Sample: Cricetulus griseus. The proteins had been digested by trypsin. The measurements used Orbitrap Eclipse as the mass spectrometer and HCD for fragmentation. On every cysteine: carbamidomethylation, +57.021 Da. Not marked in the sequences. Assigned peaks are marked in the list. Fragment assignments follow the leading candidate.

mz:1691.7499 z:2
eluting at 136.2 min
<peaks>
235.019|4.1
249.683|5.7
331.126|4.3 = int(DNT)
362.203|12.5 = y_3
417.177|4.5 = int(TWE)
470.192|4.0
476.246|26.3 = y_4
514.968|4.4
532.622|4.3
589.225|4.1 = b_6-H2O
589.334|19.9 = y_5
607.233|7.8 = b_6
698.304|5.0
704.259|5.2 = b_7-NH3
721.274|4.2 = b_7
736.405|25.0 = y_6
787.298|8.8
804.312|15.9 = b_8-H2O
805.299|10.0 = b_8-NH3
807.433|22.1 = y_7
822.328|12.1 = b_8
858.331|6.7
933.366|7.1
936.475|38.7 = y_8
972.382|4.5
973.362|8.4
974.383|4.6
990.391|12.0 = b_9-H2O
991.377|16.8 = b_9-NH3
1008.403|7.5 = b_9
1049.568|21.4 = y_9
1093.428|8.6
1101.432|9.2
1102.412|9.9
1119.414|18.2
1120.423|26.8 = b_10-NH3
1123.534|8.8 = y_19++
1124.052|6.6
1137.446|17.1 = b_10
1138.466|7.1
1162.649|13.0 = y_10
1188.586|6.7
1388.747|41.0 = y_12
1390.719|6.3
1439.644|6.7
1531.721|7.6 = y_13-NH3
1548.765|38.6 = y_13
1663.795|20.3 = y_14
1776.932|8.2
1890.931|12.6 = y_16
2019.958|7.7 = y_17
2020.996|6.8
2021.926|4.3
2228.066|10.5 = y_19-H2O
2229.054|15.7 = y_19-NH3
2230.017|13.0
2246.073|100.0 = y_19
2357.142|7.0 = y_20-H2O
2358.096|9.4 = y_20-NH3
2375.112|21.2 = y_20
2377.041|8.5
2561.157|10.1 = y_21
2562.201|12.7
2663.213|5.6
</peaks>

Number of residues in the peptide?
29 amino acid residues.

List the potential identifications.
GFTDADNTWEPEENLDCPELIEAFLNSQK
ID confidence: 99%

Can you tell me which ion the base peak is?
m/z: 2246.073 | Ion: y_19 | Description: the last 19 residues (PEENLDCPELIEAFLNSQK), charge 1+

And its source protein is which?
Chromobox 3 (Cbx3, Q6E6J8), residues 53 to 81 (shared; other genes: 2).

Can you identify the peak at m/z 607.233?
Peak m/z 607.233 -> b_6: the first 6 residues (GFTDAD), charge 1+.

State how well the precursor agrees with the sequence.
That is an error of -3.9 ppm, since the calculated m/z is 1691.7564.